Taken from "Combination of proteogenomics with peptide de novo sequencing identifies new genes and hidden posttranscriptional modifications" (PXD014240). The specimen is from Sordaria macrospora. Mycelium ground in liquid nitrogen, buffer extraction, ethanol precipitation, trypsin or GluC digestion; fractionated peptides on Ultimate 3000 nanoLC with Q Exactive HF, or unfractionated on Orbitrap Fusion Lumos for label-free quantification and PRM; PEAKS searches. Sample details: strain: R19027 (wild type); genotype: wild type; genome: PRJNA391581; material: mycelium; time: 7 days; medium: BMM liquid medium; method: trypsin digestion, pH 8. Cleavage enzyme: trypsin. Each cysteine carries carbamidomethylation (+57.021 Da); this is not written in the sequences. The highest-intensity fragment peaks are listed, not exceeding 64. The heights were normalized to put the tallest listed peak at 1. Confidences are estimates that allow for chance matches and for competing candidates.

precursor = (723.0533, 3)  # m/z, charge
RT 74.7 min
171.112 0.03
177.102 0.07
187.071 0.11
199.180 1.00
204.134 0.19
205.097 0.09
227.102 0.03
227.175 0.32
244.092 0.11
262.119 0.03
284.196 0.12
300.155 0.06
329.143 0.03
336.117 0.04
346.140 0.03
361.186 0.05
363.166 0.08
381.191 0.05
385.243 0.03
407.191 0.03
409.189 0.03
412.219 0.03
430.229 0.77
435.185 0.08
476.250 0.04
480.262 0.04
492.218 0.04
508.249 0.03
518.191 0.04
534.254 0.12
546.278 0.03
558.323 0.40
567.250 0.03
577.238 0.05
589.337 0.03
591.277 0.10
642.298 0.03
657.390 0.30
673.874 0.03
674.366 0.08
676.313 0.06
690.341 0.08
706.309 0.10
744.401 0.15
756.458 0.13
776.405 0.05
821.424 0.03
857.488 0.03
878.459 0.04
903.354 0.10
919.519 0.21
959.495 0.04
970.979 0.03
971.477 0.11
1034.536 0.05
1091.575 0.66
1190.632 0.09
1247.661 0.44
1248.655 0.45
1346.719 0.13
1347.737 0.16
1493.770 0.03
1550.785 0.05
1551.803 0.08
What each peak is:
204.13 y2
430.23 y4
558.32 y5
657.39 y6
756.46 y7
919.52 y8
1034.54 y9
1091.58 y10
1190.63 y11
1247.66 y12
1346.72 y13
673.87 y13^2
970.98 y19^2
227.18 b2
284.20 b3
821.42 b8
412.22 y4-18
959.50 b10-18
199.18 a2
171.11 int(LG)
177.10 int(GF-28)
187.07 int(GE)
205.10 int(GF)
227.10 int(PE)
244.09 int(GEG)
262.12 int(GFG)
300.16 int(LGE)
329.14 int(GVGD)
336.12 int(GDY)
361.19 int(GFVG)
409.19 int(GFGF)
435.19 int(VGDY)
1248.66 y12 M+1
Assignment: LLGEGFGFVGVGDYVVKPEGK (confidence 0.99)
PTMs: none; Chemical formula: C102H155N23O29; Precursor error: +0.9 ppm; Bonds covered: 13 of 20; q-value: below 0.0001; Source protein: DAGKc domain-containing protein (SMACR_01011, A0A8S8ZV22); Species: Sordaria macrospora; Neutral mass: 2166.138 Da